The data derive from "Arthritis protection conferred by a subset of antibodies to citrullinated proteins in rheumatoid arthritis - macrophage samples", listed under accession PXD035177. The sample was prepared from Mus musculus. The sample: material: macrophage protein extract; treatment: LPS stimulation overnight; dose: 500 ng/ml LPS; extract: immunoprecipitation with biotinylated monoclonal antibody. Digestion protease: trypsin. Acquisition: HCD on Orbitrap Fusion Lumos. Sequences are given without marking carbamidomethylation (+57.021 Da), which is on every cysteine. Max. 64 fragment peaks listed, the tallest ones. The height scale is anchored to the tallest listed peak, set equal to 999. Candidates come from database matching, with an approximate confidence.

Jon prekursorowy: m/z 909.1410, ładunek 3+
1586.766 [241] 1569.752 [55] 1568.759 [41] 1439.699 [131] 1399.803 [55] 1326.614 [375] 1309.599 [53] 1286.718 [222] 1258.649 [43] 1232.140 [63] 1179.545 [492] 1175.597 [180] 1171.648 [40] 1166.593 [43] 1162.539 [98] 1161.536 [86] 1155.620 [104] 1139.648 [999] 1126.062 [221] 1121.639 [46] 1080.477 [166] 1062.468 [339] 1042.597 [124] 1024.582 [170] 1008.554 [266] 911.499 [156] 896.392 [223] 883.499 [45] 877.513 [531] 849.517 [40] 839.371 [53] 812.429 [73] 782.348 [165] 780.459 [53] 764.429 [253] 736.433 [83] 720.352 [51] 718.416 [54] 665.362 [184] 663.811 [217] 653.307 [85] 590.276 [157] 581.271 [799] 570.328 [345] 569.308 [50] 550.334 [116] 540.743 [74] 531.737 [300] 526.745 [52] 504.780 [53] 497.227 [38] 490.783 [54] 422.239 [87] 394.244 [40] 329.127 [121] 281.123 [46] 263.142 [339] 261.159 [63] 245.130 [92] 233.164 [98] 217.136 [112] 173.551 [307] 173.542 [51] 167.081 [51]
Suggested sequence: CPAPNLEGGPSVFIFPPNIKDVLMI [65%]; PCAPNLEGGPSVFIFPPNIKDVLMI [35%]
These differ by one swap of neighbours.
Identified fragments (best match):
1139.648,y10
1179.545,b12
1326.614,b13
570.328,y10²⁺
1062.468,b11-H2O
263.142,y2
1586.766,b15
896.392,b9
1286.718,y11
1126.062,b21²⁺
665.362,int PPNIKD
1175.597,b22²⁺
1024.582,y9-H2O
1080.477,b11
782.348,b7
1439.699,b14
1042.597,y9
329.127,b3
550.334,int PPNIK
233.164,int FI-CO
1162.539,b12-H2O isotope
245.130,y2-H2O
422.239,int PPNI
1161.536,b12-H2O
653.307,b6
1232.140,b23²⁺
261.159,int FI
1569.752,b15-NH3
1399.803,y12
718.416,y6
839.371,b8
1121.639,y10-H2O
1166.593,b22-H2O²⁺
1568.759,b15-H2O